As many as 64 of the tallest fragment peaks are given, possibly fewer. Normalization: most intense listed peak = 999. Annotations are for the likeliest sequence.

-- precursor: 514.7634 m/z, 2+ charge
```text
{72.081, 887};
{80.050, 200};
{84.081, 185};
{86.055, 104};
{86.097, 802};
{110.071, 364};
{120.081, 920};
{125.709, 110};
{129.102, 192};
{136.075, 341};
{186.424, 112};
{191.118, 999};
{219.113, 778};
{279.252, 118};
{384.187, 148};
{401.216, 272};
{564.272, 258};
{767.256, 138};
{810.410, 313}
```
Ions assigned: 401.216 (y3+), 564.272 (y4+), 810.410 (y6+), 219.113 (b2+), 384.187 (y3-NH3+), 191.118 (a2+), 72.081 (imm. V), 120.081 (imm. F), 136.075 (imm. Y)
Candidates, best first:
#1 AFVFYPER: 90%
Modifications: none
Theoretical neutral mass: 1027.5127 Da
Explained intensity: 68%
From protein: 4Fe-4S ferredoxin iron-sulfur binding domain protein (NVIE_020610, A0A060HLF0)
Residues: 45-52

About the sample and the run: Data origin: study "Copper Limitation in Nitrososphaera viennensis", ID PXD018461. The sample was prepared from Nitrososphaera viennensis EN76. Recorded for this sample: strain: EN76; material: cells; treatment: copper limitation (TETA chelator); time: 13 days; extract: TRIzol protein extract. Digestion of the proteins employed trypsin. Instrument used: Q Exactive Plus. Multiply charged fragments may be listed at their singly charged m/z, since the data were charge-deconvoluted.